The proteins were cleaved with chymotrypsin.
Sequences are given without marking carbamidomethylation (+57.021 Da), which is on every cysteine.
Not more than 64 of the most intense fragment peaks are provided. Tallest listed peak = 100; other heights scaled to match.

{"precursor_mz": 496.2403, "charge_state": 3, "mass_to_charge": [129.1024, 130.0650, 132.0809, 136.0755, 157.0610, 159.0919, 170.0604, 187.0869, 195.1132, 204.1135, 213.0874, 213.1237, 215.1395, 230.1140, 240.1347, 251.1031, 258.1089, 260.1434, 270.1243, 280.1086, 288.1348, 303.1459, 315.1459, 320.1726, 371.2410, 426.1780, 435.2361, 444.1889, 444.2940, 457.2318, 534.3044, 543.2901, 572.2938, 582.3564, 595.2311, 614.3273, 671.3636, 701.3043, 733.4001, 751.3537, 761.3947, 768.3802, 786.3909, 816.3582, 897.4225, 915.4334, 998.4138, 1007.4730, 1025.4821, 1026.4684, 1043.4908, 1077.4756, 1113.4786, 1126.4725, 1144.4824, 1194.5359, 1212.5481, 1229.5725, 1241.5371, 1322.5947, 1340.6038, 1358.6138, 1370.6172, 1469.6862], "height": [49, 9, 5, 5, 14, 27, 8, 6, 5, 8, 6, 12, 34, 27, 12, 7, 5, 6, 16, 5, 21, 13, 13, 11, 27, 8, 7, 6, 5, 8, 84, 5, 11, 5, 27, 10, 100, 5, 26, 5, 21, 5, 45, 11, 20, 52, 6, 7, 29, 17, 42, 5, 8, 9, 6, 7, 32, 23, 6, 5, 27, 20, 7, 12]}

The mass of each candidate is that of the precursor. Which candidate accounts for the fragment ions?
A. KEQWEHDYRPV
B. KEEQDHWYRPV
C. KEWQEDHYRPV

Chosen: C (KEWQEDHYRPV). Matched b and y fragment ions: 8 for A, 5 for B and 10 for C.

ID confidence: 99%
Fragment matches: 671.36: y5; 534.30: y4; 915.43: y7; 786.39: y6; 1043.49: y8; 215.14: y2; 1212.55: y9-NH3; 1025.48: y8-H2O; 159.09: W immonium; 230.11: internal-QE-CO; 371.24: y3; 1340.60: y10-H2O; 1229.57: y9; 1358.61: y10; 897.42: y7-H2O; 1026.47: y8-NH3; 315.15: internal-WQ; 240.13: b2-H2O; 320.17: internal-YR; 816.36: b6; 426.18: internal-EWQ-H2O; 457.23: internal-HYR; 444.19: internal-EWQ; 136.08: Y immonium; 258.11: internal-QE; 768.38: y6-H2O